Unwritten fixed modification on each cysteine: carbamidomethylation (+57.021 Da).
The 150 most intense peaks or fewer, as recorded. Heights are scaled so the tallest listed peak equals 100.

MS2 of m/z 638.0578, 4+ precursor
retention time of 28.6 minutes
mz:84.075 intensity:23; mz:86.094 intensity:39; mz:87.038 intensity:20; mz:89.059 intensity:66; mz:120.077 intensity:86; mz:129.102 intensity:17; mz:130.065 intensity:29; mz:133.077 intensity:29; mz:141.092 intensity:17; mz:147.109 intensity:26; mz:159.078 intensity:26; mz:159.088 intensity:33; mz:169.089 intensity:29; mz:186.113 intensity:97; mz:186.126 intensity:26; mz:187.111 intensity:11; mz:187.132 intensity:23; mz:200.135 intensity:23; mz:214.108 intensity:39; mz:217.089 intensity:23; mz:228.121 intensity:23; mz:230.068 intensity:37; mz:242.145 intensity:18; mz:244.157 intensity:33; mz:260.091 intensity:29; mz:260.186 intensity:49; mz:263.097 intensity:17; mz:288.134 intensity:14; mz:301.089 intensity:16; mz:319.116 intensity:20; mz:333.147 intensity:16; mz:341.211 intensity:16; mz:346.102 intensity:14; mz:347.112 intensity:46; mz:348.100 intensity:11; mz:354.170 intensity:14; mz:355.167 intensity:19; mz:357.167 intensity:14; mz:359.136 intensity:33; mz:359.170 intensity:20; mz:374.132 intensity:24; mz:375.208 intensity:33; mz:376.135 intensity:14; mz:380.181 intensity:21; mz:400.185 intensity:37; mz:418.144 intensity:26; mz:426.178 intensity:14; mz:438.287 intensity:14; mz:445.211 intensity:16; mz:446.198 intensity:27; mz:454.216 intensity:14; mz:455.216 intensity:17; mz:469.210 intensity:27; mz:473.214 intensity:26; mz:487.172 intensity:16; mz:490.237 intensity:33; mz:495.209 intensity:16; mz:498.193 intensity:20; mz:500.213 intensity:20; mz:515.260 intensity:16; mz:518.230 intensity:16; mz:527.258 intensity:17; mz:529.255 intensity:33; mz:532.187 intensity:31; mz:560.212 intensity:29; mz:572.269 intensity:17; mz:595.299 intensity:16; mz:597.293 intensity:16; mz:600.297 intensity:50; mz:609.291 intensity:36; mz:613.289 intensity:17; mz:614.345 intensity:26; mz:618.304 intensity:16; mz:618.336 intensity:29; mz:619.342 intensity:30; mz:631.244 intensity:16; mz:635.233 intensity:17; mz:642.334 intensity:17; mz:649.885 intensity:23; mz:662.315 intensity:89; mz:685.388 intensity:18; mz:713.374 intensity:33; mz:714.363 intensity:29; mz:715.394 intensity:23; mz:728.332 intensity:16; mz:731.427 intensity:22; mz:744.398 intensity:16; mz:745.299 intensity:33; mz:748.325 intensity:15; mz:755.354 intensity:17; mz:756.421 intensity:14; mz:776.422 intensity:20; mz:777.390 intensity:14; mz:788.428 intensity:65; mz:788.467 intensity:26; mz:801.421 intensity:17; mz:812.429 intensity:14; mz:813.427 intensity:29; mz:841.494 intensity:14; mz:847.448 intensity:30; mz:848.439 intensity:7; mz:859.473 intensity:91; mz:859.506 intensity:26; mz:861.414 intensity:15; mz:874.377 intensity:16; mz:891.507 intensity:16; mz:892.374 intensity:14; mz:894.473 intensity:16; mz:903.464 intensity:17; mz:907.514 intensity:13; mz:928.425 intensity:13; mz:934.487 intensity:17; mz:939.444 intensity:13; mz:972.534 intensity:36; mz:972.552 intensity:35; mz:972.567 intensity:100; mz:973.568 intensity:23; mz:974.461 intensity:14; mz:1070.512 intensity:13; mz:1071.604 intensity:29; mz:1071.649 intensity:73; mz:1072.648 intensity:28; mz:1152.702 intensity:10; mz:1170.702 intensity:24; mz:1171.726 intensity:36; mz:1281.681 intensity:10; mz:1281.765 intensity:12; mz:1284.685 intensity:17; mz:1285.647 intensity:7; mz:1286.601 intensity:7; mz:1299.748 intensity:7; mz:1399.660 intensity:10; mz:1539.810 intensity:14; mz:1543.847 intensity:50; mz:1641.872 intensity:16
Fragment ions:
  618.336 y5
  731.427 y6
  788.467 y7
  859.473 y8
  972.567 y9
  1071.649 y10
  1170.702 y11
  649.885 y12++
  715.394 y13++
  1543.847 y15
  745.299 b6
  892.374 b7
  129.102 y1-H2O
  473.214 y4-NH3
  1152.702 y11-H2O
  894.473 y17-NH3++
  874.377 b7-H2O
  186.126 a2
  86.094 imm. L/I
  159.088 imm. W
  973.568 y9 M+1
  1072.648 y10 M+1
Assignment: NVWCANFNGGMQVVLAGIKDDLK (prob. 99%)
Mods: only the fixed ones | Monoisotopic mass: 2548.2566 Da | Share of listed intensity explained: 22% | Bond coverage: 12 of 22 | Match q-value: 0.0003 | Measured neutral mass: 2548.202 Da

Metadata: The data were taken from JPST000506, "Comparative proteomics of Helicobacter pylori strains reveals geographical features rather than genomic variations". Conditions of this sample: organism: Helicobacter pylori. The digestion used trypsin.